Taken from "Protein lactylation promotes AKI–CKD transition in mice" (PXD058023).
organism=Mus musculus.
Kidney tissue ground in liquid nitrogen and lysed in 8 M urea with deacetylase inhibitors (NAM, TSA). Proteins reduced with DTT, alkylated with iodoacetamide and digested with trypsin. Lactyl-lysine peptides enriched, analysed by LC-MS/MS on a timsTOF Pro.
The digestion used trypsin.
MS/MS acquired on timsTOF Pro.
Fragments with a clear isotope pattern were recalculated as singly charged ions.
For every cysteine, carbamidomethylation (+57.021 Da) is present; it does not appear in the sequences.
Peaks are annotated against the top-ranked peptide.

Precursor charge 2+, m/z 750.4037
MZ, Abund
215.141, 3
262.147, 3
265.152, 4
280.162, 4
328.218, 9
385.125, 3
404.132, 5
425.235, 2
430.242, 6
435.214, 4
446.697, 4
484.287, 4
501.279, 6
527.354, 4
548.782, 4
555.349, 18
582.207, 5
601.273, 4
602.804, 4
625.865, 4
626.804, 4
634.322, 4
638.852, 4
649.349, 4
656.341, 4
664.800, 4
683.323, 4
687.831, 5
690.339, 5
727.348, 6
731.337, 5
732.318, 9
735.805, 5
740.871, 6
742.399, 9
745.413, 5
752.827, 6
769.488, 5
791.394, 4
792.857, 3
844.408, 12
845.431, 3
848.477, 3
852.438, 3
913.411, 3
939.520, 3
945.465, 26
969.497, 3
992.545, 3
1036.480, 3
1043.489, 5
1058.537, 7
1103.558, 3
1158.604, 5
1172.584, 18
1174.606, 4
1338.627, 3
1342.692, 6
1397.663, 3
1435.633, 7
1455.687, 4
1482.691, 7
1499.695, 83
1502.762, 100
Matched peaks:
945.465 → y9
1172.584 → y11
555.349 → b4
844.408 → y8
328.218 → b2
1058.537 → y10
501.279 → y5
430.242 → y4
731.337 → y7
769.488 → b6
527.354 → a4
425.235 → b3-NH3
Call: LK(hib)NITLDDASAPR (confidence 0.90)
Modified residues: hydroxyisobutyrylation on K2; Molecular formula: C64H110N18O23; Monoisotopic mass: 1498.7991 Da; Error: -4.2 ppm; Cleavages seen: 7 of 12; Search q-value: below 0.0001; Source protein: Cold shock domain-containing protein E1 (Csde1, Q91W50); Protein positions: 757-769